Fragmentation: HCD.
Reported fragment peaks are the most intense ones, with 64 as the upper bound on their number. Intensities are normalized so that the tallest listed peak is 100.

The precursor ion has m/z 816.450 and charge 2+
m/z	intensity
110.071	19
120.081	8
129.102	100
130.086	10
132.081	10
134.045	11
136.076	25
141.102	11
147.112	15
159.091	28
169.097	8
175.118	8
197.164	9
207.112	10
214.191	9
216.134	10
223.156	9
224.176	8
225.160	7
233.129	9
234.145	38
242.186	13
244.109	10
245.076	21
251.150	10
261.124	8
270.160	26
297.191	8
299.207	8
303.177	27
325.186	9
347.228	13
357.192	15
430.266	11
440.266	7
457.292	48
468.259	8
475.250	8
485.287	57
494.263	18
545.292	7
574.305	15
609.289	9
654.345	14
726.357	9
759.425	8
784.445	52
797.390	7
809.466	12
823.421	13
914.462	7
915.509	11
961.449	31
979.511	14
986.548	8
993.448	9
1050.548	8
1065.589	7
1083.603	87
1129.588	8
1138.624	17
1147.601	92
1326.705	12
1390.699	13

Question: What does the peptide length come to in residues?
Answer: 15 residues long.

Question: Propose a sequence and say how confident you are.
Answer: KLGWPAGVTLDM(ox)ISK
Chance of being right: 0.90
Other possibilities: none

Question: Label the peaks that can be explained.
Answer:
129.102 y1-H2O
130.086 y1-NH3
147.112 y1
159.091 W immonium
214.191 a2
216.134 y2-H2O
224.176 b2-H2O
225.160 b2-NH3
234.145 y2
242.186 b2
299.207 b3
325.186 PAGV internal
347.228 y3
357.192 LGW internal
430.266 y4-CH4SO
457.292 a4
468.259 b4-NH3
485.287 b4
494.263 y4
545.292 y5-CH4SO
574.305 y11 2+
609.289 y5
759.425 y7-CH4SO
784.445 p-CH4SO 2+
809.466 b8
823.421 y7
915.509 y9-CH4SO
979.511 y9
986.548 y10-CH4SO
1050.548 y10
1083.603 y11-CH4SO
1129.588 y11-H2O
1138.624 b11
1147.601 y11
1326.705 y13-CH4SO
1390.699 y13

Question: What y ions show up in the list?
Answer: y1, y2, y3, y4, y5, y7, y9, y10, y11 and y13.

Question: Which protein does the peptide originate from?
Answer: Low-density lipoprotein receptor-related protein 2 (LRP2, P98164), residues 555 to 569.